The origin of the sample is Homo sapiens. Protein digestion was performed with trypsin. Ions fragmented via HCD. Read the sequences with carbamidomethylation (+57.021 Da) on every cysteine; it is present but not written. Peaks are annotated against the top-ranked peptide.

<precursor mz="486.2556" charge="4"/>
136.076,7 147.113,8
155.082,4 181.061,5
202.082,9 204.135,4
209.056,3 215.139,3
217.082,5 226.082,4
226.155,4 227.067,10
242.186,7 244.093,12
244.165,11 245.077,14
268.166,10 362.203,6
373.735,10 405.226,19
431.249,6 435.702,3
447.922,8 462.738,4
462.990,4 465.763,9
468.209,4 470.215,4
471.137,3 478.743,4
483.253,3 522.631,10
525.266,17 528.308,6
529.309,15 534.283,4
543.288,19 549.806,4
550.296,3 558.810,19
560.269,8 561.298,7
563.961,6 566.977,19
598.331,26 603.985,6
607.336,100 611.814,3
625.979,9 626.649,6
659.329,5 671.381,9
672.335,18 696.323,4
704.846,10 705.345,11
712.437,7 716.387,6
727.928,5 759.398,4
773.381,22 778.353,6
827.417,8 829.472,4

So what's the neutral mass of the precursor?
It is 1940.993 Da, since (m/z − 1.00728) × 4 gives that value.

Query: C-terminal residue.
Lysine, i.e. K.

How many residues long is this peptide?
Number of residues: 17.

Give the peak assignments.
y11^2 (607.336) | y11-H2O^2 (598.331) | y15^3 (566.977) | y10^2 (558.810) | y11^3 (405.226) | internal DE (245.077) | b2 (244.093) | b2-NH3 (227.067) | y6^2 (373.735) | y12^2 (671.381) | y1 (147.113) | y12^3 (447.922) | internal LK (242.186) | y7^2 (431.249) | internal TN(deam) (217.082) | y13^2 (727.928) | internal KP (226.155) | b2-H2O (226.082) | internal PG (155.082) | internal PGPTN(deam) (468.209) | y10-H2O^2 (549.806) | y10-NH3^2 (550.296) | b4-NH3 (471.137)

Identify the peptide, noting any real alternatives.
1) DQDELKPGPTN(deam)RSRVTK (0.99)

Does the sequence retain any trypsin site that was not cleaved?
Yes, 2; the enzyme did not cut after R12 and R14.